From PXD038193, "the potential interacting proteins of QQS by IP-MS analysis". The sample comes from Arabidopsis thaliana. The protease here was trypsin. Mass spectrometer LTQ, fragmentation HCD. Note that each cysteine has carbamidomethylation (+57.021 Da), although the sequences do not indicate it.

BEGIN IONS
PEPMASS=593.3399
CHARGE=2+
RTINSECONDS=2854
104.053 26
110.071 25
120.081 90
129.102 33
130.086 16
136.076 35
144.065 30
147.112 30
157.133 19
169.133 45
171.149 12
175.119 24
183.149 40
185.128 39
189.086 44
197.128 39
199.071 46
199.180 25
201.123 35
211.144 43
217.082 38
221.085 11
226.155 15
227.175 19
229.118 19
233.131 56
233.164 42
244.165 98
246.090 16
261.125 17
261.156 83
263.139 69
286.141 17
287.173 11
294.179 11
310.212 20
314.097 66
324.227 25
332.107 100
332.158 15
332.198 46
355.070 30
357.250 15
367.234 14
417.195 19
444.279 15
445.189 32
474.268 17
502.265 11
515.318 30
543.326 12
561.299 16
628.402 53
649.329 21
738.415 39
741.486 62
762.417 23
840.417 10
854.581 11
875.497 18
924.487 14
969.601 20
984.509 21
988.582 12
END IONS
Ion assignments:
147.112	y1
244.165	y2
357.250	y3
444.279	y4
515.318	y5
628.402	y6
741.486	y7
969.601	y9
217.082	b2
332.107	b3
445.189	b4
129.102	y1-H2O
130.086	y1-NH3
226.155	y2-H2O
199.071	b2-H2O
314.097	b3-H2O
189.086	a2
417.195	a4
Possible identities:
1. DTDIILASLPK, 99%
Precursor mass error: -0.0 ppm | Matched intensity: 37% | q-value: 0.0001 | Residues whose order the peaks leave open: D1-T2